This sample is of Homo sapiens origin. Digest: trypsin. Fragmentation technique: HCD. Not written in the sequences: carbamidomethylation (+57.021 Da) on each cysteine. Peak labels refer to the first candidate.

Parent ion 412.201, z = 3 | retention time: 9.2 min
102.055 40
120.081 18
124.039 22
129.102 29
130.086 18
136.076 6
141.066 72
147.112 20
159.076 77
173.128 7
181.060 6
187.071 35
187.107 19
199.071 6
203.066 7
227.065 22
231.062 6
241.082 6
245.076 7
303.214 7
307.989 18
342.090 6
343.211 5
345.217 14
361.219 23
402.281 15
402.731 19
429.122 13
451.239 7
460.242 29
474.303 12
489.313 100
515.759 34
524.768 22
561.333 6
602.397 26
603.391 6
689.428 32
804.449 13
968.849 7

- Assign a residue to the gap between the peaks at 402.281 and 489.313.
  For a gap of 87.032, the match is serine (S), with residue mass 87.032.

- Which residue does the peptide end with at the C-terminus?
  Lysine [K].

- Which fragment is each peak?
  102.06 is Imm-E, 129.10 is y1-H2O, 130.09 is y1-NH3, 147.11 is y1, 159.08 is a2, 187.07 is b2, 187.11 is int(SV), 203.07 is int(N(deam)S), 227.07 is int(ED-H2O), 231.06 is int(DN(deam)), 245.08 is int(ED), 303.21 is y2, 345.22 is y6^2, 402.28 is y3, 402.73 is y7^2, 451.24 is y8-H2O^2, 460.24 is y8^2, 489.31 is y4, 515.76 is y9-H2O^2, 524.77 is y9^2, 602.40 is y5, 689.43 is y6, 804.45 is y7

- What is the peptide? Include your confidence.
  GEEDN(deam)SLSVRK
Probability correct: 99%

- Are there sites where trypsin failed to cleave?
  1, located after R10.